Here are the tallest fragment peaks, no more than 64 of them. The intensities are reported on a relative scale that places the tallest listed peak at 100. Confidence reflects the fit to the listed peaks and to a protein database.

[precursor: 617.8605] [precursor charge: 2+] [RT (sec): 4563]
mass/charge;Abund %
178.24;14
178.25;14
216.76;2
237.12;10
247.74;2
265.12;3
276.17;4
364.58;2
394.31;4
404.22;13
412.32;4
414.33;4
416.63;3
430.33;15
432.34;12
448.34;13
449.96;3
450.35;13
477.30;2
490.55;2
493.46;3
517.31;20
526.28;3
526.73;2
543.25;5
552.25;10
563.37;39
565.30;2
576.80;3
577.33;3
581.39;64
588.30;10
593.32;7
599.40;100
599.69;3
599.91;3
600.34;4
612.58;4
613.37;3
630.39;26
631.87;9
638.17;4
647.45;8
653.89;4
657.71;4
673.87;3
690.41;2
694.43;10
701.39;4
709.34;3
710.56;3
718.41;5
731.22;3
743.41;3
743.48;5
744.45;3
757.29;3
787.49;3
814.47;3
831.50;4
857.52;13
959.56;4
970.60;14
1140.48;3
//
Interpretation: TYLNILLQTR
Estimated confidence: confident, 99%
Not ruled out: none close
Modified residues: none | Calculated mass: 1233.7081 Da | Matched intensity: 25% | Backbone bonds with an ion: 7 of 9 | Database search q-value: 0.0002 | Protein's organism: Homo sapiens | Observed mass: 1233.706 Da | Stretches of unproven order: T1-Y2, T9-R10
Ions assigned: 237.12 a2, 265.12 b2, 276.17 y2, 404.22 y3, 477.30 y8-NH3 2+, 517.31 y4, 588.30 b5-NH3, 613.37 y5-NH3, 630.39 y5, 690.41 a6, 701.39 b6-NH3, 718.41 b6, 743.48 y6, 814.47 b7-NH3, 831.50 b7, 857.52 y7, 959.56 b8, 970.60 y8

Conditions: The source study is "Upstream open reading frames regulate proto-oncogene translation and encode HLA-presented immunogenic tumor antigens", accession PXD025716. Sample species: Homo sapiens. Conditions of this sample: material: CD34-enriched hematopoietic progenitor cells from mobilized blood; clinical group: benign (no hematological malignancy); extract: HLA class I peptides (W6/32 immunoaffinity); method: nano-LC-MS/MS, Orbitrap Fusion Lumos, CID, positive. Digestion: none; peptides measured without protease treatment. Ion dissociation was performed by CID.